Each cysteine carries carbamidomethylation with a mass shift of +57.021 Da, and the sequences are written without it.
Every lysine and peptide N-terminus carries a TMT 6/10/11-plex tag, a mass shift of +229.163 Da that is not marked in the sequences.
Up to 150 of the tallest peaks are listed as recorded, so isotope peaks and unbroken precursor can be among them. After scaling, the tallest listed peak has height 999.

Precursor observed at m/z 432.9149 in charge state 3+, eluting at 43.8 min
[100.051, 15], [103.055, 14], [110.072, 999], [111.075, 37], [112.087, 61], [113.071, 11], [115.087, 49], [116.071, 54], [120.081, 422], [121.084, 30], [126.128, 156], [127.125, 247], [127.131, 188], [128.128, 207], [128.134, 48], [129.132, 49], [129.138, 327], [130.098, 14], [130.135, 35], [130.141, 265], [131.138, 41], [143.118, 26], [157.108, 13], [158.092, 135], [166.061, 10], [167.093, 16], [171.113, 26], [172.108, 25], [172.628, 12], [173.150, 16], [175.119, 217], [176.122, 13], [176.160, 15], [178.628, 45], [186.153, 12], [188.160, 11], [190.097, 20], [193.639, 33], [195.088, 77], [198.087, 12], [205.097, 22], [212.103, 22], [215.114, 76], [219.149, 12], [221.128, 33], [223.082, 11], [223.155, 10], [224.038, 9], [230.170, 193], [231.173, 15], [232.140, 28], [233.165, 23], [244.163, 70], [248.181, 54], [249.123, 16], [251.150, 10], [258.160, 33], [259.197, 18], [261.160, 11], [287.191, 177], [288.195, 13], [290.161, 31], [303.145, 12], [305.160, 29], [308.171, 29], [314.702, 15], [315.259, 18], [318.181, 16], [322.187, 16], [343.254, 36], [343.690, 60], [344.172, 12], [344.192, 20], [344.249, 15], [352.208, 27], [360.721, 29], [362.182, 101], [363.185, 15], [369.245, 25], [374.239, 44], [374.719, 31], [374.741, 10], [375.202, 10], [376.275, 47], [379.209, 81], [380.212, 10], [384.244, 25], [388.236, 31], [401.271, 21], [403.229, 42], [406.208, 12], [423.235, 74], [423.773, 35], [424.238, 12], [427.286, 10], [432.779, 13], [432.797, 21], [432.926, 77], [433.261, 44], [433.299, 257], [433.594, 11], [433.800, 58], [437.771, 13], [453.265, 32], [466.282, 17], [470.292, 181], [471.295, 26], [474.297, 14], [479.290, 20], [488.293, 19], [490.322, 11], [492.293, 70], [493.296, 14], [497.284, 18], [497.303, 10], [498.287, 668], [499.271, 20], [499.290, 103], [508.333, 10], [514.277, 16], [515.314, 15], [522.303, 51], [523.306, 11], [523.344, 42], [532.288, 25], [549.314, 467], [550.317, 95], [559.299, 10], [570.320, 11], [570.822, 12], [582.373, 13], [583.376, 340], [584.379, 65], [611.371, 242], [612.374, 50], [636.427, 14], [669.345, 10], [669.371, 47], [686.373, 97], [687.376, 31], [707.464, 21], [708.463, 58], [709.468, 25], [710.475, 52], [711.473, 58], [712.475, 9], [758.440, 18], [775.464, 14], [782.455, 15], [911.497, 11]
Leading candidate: GPNLHGLFGR 99%
Chemical formula: C56[13C]4H94N17[15N]O14
Neutral mass: 1295.723 Da
Ions assigned:
m/z 110.07: Imm-H
m/z 111.08: Imm-H iso1
m/z 112.09: Imm-R-NH3
m/z 120.08: Imm-F
m/z 121.08: Imm-F iso1
m/z 126.13: reporter ion
m/z 127.13: reporter ion
m/z 127.13: reporter ion
m/z 128.13: reporter ion
m/z 128.13: reporter ion
m/z 129.13: reporter ion
m/z 129.14: reporter ion
m/z 130.14: reporter ion
m/z 130.14: reporter ion
m/z 131.14: reporter ion
m/z 143.12: internal-GL-CO
m/z 157.11: y1-H2O
m/z 158.09: y1-NH3
m/z 167.09: internal-HG-CO
m/z 171.11: internal-GL
m/z 175.12: y1
m/z 176.12: y1 iso1
m/z 195.09: internal-HG
m/z 205.10: internal-FG
m/z 212.10: internal-PN
m/z 215.11: y2-NH3
m/z 223.16: internal-LH-CO
m/z 230.17: cleaved tag
m/z 231.17: cleaved tag iso1
m/z 232.14: y2
m/z 233.17: internal-LF-CO
m/z 251.15: internal-LH
m/z 259.20: a1
m/z 261.16: internal-LF
m/z 287.19: b1
m/z 288.20: b1 iso1
m/z 308.17: internal-LHG
m/z 318.18: internal-GLF
m/z 343.69: y6++
m/z 344.19: y6++ iso1
m/z 362.18: y3-NH3
m/z 363.19: y3-NH3 iso1
m/z 374.72: b5++
m/z 375.20: internal-GLFG
m/z 379.21: y3
m/z 380.21: y3 iso1
m/z 384.24: b2
m/z 403.23: b6++
m/z 470.29: a3
m/z 471.30: a3 iso1
m/z 492.29: y4
m/z 493.30: y4 iso1
m/z 498.29: b3
m/z 499.29: b3 iso1
m/z 532.29: y5-NH3
m/z 549.31: y5
m/z 550.32: y5 iso1
m/z 583.38: a4
m/z 584.38: a4 iso1
m/z 611.37: b4
m/z 612.37: b4 iso1
m/z 669.35: y6-NH3
m/z 686.37: y6
m/z 687.38: y6 iso1

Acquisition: Organism(s): Mus musculus. The sample: strain: C57BL/6J; material: heart left ventricle. Peptides were generated by digestion with trypsin. The instrument in this experiment was Q Exactive; ions were fragmented by HCD.